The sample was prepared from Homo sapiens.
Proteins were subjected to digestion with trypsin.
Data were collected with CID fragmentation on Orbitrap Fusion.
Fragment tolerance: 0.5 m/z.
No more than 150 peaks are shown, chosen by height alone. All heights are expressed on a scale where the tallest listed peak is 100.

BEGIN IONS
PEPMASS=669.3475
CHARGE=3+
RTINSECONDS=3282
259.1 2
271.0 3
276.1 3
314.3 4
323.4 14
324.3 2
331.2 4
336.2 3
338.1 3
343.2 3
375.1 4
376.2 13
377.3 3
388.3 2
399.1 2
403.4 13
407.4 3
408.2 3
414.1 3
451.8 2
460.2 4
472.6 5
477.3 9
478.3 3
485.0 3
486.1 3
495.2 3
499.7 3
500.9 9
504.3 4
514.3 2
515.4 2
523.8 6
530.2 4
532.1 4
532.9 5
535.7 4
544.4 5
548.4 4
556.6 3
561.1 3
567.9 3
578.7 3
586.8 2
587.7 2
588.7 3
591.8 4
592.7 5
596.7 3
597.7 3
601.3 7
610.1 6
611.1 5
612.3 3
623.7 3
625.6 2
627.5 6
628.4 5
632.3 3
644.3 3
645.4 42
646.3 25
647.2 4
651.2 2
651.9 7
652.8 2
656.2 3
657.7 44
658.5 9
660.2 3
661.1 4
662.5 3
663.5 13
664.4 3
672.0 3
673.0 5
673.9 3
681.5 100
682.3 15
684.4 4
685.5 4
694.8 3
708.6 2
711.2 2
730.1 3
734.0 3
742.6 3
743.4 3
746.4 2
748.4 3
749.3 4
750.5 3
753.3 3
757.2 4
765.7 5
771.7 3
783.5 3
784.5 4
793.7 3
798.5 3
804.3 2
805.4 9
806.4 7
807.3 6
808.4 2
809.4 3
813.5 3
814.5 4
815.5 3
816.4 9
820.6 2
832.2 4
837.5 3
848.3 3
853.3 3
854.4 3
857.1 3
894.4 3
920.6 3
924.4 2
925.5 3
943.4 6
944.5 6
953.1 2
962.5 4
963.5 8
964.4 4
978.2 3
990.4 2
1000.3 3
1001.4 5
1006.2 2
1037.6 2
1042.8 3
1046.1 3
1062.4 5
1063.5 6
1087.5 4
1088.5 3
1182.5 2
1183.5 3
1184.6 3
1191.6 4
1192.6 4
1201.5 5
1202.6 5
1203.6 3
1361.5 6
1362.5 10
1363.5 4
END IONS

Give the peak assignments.
| m/z | ion |
|---|---|
| 376.2 | y1 |
| 477.3 | y2 |
| 548.4 | y3 |
| 645.4 | y4 |
| 323.4 | y4(2+) |
| 805.4 | y5 |
| 403.4 | y5(2+) |
| 1063.5 | y8 |
| 331.2 | b1 |
| 743.4 | b5 |
| 814.5 | b6 |
| 943.4 | b7 |
| 500.9 | b8(2+) |
| 1087.5 | b9 |
| 1201.5 | b10 |
| 681.5 | b11(2+) |
| 816.4 | b14(2+) |
| 663.5 | parent-H2O(3+) |
| 377.3 | y1 13C |
| 478.3 | y2 13C |
| 1088.5 | b9 13C |

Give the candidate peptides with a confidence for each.
1. (tmt)-TPSLDAEGSNC(cam)PATK(tmt), 0.99

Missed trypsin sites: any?
Zero missed sites.